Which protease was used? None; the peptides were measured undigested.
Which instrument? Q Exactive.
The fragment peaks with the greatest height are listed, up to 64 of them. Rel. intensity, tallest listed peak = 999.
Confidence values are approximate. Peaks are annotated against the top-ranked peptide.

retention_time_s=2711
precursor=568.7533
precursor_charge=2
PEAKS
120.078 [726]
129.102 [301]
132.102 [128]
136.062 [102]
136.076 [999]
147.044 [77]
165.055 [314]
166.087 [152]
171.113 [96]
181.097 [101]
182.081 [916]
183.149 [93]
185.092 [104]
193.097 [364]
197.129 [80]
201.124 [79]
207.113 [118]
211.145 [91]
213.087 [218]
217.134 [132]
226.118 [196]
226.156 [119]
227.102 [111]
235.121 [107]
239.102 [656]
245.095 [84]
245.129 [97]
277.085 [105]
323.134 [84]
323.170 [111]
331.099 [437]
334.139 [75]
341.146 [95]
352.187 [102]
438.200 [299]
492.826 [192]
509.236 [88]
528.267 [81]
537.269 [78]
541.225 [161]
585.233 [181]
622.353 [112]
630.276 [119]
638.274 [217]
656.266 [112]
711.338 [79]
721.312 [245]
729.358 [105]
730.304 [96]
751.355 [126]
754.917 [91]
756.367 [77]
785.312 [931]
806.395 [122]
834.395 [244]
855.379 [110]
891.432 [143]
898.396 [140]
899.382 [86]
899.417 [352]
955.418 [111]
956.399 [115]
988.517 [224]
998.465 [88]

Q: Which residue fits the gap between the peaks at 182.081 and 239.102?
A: The match is glycine (G): gap 57.021, residue mass 57.021.

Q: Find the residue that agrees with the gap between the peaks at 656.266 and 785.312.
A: Gap 129.046: glutamate (E), residue mass 129.043.

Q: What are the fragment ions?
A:
- Y immonium, 136.076
- b2-CH4SO, 181.097
- y1, 182.081
- y2, 239.102
- b2, 245.095
- internal PPQ, 323.170
- internal PQD, 341.146
- y3, 352.187
- internal PPQD, 438.200
- internal PPQDA, 509.236
- internal PQDAE, 541.225
- b5, 585.233
- internal PPQDAE, 638.274
- b6, 656.266
- b7-CH4SO, 721.312
- b7, 785.312
- b8-CH4SO, 834.395
- b8, 898.396
- b9, 955.418

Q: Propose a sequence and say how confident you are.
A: M(ox)PPQDAEIGY
Certainty: confident, 99%

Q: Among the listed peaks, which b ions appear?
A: b2, b5, b6, b7, b8 and b9.

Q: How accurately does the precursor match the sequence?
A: The calculated value is m/z 568.7501, and the resulting error is +5.7 ppm.

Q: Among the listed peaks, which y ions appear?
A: y1, y2 and y3.

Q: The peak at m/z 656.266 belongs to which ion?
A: Assignment for m/z 656.266: b6, i.e. the first 6 residues (MPPQDA), charge 1+.